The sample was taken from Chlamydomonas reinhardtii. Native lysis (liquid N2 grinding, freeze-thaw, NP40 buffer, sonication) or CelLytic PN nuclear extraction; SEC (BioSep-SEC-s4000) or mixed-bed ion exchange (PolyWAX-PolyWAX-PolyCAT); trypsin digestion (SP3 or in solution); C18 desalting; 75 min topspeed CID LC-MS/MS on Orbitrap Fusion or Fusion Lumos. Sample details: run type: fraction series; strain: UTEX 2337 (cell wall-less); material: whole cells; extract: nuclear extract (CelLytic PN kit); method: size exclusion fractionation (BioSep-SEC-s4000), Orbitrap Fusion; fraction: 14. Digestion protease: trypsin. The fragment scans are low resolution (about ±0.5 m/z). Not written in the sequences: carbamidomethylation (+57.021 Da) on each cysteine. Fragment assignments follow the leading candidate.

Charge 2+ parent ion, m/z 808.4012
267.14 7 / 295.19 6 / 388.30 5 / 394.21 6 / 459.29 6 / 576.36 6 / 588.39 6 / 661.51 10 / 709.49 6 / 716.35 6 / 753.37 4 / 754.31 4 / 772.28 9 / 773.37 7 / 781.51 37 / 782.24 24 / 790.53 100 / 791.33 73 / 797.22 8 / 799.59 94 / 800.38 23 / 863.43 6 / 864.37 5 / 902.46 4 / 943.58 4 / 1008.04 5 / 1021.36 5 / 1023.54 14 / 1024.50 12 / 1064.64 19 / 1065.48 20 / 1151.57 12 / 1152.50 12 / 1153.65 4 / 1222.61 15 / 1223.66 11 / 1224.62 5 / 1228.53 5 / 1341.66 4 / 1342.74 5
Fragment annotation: 267.14 (a2); 295.19 (b2); 388.30 (y3); 394.21 (b3); 459.29 (y4); 588.39 (y5); 661.51 (y11^2); 716.35 (y6); 753.37 (b6); 799.59 (parent-18^2); 863.43 (y7); 1023.54 (y8); 1151.57 (y9); 1222.61 (y10); 1223.66 (y10 isotope); 1228.53 (b10); 1341.66 (b11)
Best hit: FFVAQCFQEALQK
Assignment confidence: almost certain, 99%
Lower-ranked matches: nothing close
Monoisotopic mass: 1614.7864 Da; Matched intensity: 35%; Cleavages seen: 10 of 12; Taxon: Chlamydomonas reinhardtii; Neutral mass: 1614.788 Da; Order taken from the database: Q12-K13